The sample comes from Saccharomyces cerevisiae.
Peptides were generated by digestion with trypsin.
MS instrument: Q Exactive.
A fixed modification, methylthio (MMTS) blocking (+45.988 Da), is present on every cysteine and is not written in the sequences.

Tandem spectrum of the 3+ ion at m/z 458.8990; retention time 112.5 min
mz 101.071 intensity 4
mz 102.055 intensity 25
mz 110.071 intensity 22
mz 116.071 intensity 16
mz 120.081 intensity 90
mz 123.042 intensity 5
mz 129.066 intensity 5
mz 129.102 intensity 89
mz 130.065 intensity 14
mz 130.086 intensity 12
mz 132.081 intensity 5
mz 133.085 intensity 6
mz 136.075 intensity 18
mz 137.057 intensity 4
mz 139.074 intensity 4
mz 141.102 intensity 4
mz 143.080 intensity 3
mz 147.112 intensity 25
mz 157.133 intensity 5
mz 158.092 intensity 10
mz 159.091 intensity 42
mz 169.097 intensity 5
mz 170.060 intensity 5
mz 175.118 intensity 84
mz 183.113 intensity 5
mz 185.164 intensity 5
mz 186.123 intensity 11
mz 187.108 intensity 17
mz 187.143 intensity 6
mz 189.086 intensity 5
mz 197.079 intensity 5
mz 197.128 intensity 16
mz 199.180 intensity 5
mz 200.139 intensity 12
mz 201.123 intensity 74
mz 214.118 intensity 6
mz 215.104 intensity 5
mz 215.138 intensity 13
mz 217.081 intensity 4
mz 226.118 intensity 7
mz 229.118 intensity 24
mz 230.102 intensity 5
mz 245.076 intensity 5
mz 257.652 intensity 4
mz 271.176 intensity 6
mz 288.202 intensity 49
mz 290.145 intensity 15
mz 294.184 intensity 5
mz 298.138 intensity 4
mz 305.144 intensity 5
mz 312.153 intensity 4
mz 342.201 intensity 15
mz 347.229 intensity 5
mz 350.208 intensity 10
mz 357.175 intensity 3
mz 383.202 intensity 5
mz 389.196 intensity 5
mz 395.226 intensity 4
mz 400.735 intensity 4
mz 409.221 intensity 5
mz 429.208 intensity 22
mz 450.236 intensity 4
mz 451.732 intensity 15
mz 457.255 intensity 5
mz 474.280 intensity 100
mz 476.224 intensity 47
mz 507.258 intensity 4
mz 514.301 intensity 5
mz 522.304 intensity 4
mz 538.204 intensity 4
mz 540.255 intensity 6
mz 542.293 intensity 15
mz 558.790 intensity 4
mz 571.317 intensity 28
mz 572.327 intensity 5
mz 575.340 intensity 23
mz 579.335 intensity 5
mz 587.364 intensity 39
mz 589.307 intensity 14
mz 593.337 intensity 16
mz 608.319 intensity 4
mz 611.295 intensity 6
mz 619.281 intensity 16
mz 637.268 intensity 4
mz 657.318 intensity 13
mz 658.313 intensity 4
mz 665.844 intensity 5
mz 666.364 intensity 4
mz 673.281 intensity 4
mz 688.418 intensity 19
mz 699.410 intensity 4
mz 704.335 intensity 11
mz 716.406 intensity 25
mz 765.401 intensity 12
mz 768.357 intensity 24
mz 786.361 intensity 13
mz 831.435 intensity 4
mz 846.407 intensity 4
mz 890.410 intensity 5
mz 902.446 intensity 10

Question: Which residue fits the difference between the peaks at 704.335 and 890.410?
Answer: The interval measures 186.075 and matches tryptophan (W), residue mass 186.079.

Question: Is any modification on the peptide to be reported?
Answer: Nope.

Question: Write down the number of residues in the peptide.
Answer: Number of residues: 10.

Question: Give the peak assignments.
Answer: 175.118 is y1 | 476.224 is y3 | 159.091 is imm. W | 102.055 is a1 | 290.145 is y2 | 589.307 is y4 | 215.138 is a2 | 704.335 is y5 | 158.092 is y1-NH3 | 890.410 is y6 | 230.102 is y3-NH3 2+ | 450.236 is b7 2+ | 357.175 is b3

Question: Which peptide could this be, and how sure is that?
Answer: ELNKWDLWDR, 0.99

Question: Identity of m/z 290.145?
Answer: m/z: 290.145 | Ion: y2 | Description: the last 2 residues (DR), charge 1+

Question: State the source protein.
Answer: ISWI one complex protein 4 (IOC4, Q04213), residues 415 to 424.

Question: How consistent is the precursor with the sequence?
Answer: The error is +1.7 ppm, given a calculated m/z of 458.8982.